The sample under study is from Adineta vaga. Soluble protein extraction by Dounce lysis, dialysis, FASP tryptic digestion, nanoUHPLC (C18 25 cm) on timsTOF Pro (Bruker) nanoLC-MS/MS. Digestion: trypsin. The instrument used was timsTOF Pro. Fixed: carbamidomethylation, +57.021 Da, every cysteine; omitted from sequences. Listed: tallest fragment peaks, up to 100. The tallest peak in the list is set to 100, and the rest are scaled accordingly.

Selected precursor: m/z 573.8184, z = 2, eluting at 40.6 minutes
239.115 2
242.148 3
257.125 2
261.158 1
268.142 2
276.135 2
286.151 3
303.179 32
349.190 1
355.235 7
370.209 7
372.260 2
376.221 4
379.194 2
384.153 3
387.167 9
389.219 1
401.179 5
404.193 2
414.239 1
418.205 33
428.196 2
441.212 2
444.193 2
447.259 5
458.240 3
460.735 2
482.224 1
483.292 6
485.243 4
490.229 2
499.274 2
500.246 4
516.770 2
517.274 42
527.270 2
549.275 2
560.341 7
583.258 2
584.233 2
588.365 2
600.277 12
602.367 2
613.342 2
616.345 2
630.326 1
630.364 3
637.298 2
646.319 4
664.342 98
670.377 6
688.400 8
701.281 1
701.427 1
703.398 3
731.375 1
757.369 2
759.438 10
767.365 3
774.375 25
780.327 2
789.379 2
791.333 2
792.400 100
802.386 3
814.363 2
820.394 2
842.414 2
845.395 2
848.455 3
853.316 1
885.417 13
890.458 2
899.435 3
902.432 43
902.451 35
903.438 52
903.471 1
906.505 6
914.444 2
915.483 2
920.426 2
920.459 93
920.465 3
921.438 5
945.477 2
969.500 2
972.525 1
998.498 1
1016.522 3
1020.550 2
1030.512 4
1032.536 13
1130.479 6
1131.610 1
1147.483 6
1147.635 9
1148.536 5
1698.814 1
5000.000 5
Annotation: 303.18: y2, 418.21: y3, 517.27: y4, 664.34: y5, 792.40: y6, 920.46: y7, 460.74: y7++, 355.24: b3, 483.29: b4, 630.36: b5, 972.53: b8, 286.15: y2-NH3, 401.18: y3-NH3, 500.25: y4-NH3, 902.45: y7-H2O, 903.44: y7-NH3, 1016.52: y8-NH3, 613.34: b5-NH3, 602.37: a5, 257.13: internal QQ, 276.14: internal QF, 370.21: internal LQQ, 404.19: internal QQF, 490.23: internal QFVD
Likeliest peptide: LLQQFVDQR (confidence 99%)
Modifications: none; Calculated mass: 1145.6193 Da; Precursor error: +2.6 ppm; Explained intensity: 63%; Cleavages seen: 7 of 8; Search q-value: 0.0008; Observed mass: 1145.622 Da; Order not shown by the fragments: none